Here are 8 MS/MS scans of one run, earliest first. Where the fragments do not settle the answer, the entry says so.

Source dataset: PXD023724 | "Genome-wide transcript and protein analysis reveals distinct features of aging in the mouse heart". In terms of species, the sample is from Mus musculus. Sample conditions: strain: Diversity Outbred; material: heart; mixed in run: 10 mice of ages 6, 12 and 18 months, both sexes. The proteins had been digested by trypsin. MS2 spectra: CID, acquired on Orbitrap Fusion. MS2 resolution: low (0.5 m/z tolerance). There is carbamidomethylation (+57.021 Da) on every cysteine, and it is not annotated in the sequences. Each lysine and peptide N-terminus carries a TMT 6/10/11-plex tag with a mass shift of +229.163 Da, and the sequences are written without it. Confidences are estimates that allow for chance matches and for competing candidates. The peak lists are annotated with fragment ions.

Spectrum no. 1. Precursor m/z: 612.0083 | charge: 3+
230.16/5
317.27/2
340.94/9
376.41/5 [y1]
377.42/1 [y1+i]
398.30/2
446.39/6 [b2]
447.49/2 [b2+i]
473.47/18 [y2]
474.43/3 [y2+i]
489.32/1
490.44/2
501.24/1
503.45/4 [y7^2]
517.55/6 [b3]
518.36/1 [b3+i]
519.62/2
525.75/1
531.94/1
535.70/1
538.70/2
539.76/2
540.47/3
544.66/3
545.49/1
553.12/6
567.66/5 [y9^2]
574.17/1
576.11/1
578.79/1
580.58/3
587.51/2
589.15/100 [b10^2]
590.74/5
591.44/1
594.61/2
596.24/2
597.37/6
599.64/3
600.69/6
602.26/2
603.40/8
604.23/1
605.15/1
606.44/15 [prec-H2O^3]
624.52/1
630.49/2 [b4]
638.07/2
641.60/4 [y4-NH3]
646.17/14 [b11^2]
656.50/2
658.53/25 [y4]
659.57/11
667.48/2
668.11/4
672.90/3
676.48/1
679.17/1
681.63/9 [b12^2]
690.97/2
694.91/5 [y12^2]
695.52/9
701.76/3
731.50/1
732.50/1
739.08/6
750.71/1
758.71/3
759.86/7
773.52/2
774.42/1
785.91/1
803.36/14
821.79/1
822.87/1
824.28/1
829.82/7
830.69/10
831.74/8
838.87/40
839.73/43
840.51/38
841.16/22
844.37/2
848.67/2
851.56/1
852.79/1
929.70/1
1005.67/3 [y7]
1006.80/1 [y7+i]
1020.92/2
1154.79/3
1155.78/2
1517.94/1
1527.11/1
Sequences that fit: {"SEALAGAPLDNAPK plus a sodium ion in place of a proton (+21.982 Da), site not determined": "fairly confident"}

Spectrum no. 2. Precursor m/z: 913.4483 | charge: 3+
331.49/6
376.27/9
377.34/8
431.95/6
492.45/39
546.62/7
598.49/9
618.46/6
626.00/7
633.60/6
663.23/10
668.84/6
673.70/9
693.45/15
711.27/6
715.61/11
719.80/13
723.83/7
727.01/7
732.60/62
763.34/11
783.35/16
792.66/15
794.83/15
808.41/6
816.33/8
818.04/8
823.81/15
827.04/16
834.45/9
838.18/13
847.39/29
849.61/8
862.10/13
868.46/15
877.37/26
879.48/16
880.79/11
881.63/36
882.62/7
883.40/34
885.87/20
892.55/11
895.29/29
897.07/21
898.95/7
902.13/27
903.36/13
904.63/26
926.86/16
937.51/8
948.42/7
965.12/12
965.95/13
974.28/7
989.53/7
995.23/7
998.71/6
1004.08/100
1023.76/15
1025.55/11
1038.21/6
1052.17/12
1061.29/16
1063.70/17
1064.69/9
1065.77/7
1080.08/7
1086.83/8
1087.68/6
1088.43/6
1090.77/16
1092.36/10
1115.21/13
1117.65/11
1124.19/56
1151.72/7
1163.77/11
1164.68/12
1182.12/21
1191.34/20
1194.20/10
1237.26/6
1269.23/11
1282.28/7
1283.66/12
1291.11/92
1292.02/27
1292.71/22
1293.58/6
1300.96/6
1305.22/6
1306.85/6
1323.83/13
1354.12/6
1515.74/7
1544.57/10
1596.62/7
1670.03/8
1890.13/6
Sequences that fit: not identified

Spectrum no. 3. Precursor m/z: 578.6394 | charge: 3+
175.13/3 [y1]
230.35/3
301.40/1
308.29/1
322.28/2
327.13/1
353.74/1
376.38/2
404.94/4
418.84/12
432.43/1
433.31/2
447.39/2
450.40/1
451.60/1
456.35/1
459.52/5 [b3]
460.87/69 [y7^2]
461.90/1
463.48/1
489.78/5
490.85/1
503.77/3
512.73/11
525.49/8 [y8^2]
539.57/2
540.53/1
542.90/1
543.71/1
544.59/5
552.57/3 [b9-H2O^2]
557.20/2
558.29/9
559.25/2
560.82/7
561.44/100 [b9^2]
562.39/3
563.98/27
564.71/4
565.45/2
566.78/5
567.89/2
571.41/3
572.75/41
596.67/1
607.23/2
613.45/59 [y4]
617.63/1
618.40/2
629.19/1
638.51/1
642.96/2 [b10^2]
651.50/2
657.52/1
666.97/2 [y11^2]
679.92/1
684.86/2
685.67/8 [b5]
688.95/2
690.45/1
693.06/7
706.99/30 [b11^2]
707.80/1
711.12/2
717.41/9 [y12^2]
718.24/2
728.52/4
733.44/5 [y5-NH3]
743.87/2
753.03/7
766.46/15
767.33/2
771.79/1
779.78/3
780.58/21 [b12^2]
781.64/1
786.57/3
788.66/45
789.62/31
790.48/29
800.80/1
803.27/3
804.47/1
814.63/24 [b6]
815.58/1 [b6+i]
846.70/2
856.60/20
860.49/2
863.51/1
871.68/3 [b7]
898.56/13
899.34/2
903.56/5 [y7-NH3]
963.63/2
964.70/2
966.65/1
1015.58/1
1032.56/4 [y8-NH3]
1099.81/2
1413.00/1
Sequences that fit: {"ATGLIEGLDYQFR plus a sodium ion in place of a proton (+21.982 Da), site not determined": "fairly confident"}

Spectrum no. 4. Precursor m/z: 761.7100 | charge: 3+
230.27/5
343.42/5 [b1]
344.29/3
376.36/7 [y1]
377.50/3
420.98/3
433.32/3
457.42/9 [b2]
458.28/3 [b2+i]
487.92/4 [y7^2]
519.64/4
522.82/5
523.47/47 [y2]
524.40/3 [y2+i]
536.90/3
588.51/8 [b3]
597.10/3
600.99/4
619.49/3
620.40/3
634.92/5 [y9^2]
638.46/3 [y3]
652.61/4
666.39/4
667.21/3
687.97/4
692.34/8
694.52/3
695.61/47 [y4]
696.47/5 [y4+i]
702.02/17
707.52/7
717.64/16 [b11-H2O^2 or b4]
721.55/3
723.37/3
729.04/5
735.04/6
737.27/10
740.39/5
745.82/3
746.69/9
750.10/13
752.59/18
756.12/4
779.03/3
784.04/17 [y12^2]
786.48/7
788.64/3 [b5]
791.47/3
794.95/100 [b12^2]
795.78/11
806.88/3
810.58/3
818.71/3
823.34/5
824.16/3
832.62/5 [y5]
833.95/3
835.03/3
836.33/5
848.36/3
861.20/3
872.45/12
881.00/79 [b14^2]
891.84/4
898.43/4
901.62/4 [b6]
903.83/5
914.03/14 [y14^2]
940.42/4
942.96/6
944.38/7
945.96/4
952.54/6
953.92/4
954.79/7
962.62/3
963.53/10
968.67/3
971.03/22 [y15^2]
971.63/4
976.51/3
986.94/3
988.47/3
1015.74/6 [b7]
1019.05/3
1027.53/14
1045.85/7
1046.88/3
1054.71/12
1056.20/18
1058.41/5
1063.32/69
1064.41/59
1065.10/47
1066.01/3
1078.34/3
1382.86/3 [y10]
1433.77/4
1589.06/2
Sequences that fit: {"LNMEAINYMAADGDFK, carrying a sodium ion in place of a proton (+21.982 Da) at an undetermined site": "fairly confident"}

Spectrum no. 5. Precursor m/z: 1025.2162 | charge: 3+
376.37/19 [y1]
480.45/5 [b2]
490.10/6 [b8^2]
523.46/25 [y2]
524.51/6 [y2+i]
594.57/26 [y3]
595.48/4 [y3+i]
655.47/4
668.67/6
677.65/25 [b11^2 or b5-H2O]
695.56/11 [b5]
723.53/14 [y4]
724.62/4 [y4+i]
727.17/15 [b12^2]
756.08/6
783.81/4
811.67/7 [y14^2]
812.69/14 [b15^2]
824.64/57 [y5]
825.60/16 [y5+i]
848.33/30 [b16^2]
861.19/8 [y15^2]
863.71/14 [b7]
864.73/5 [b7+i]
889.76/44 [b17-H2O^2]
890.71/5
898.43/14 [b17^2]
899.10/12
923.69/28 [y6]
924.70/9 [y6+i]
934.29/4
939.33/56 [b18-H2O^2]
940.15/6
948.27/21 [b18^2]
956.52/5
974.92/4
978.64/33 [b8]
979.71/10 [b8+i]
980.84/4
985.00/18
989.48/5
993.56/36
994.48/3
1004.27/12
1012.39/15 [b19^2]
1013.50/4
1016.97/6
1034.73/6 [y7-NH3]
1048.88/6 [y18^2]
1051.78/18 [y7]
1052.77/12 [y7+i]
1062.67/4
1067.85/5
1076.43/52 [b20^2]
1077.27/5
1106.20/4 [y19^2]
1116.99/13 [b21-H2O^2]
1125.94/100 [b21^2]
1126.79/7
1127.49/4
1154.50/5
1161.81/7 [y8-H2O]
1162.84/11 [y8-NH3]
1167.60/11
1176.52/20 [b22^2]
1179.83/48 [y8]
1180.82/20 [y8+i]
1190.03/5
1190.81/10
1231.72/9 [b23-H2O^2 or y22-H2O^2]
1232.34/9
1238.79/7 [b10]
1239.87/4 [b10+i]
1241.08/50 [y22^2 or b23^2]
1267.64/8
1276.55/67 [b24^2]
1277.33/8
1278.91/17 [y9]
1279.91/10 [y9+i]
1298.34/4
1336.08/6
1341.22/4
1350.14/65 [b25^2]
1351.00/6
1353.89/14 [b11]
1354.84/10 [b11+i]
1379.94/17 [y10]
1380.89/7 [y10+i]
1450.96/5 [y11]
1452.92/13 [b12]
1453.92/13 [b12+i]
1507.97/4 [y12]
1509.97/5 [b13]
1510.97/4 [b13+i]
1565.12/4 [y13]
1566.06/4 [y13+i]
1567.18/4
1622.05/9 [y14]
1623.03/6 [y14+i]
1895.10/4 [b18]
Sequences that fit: {"LHGGTPAN(+0.98)FLDVGGGATVQQVTEAFK": "fairly confident"}

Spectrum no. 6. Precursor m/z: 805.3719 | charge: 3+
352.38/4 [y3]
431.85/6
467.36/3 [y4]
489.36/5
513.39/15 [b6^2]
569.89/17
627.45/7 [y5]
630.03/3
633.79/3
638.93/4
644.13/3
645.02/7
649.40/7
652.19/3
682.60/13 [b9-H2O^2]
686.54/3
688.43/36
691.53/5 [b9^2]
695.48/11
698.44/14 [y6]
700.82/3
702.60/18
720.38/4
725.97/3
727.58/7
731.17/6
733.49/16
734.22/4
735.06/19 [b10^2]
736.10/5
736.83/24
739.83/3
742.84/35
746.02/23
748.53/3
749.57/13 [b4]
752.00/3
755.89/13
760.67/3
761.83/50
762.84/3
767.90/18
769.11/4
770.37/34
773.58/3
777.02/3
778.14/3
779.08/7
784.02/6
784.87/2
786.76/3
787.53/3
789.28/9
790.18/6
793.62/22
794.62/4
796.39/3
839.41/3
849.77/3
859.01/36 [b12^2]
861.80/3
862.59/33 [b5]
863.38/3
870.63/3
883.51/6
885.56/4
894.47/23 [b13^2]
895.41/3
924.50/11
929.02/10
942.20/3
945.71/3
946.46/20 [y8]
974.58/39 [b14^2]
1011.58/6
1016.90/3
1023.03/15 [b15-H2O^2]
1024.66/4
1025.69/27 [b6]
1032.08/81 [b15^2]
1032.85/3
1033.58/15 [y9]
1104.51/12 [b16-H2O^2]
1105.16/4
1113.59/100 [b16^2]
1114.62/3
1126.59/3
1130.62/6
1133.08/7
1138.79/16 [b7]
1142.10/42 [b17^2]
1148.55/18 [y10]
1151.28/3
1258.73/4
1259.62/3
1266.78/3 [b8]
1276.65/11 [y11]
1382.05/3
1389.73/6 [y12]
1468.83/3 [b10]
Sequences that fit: {"EYLNLYLQDSPEACDYGL and a sodium ion in place of a proton (+21.982 Da), position not fixed by the fragments": "tentative"}

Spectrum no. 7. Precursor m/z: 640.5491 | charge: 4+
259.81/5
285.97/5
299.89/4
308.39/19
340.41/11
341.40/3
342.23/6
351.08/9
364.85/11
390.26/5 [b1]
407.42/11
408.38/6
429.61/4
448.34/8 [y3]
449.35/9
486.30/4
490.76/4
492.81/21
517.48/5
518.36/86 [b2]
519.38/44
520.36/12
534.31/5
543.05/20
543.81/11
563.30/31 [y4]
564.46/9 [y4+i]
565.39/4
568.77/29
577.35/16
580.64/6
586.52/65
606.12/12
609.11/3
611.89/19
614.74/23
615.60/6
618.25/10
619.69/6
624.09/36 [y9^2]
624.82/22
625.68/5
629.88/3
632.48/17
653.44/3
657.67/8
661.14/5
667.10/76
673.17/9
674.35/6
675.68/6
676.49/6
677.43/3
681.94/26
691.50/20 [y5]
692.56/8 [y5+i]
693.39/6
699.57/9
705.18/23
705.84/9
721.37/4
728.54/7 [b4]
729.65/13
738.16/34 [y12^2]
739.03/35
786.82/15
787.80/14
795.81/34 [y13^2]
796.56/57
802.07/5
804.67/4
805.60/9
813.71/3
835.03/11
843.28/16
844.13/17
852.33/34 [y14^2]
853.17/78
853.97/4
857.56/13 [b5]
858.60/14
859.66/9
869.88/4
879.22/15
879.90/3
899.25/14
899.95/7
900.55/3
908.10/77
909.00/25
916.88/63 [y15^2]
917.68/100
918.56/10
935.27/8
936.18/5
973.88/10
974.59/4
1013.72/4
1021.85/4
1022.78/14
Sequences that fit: {"CQPLELDGLGFEELQDLCR and a calcium ion in place of two protons (+37.947 Da), position not fixed by the fragments": "fairly confident"}

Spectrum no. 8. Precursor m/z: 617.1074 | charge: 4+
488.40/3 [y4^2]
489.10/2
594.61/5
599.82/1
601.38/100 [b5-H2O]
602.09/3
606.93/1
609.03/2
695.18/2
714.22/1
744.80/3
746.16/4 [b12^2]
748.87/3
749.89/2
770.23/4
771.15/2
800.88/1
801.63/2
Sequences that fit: {"GM(+15.99)GGAFVLVLYDEIKK, carrying a sodium ion in place of a proton (+21.982 Da) at an undetermined site": "doubtful"}